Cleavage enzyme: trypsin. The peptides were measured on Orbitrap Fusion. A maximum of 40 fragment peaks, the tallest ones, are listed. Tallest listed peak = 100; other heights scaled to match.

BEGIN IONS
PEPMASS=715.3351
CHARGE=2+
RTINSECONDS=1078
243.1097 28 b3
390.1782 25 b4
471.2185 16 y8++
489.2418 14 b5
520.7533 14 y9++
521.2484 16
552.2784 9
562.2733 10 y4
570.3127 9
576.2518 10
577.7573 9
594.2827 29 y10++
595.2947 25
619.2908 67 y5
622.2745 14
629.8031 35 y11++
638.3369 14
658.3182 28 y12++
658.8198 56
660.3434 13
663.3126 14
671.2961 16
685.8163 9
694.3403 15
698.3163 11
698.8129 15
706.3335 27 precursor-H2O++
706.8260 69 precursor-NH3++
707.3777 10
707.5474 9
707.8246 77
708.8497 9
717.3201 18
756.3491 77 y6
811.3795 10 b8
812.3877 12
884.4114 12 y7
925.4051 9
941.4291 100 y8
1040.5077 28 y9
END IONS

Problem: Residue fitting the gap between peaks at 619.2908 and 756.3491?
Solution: Gap: 137.0583 | Match: histidine (H) | Residue mass: 137.0589

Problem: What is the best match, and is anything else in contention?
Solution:
* NGAFVGQHGSWNR (very high, 99%)

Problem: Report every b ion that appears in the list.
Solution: b3, b4, b5 and b8.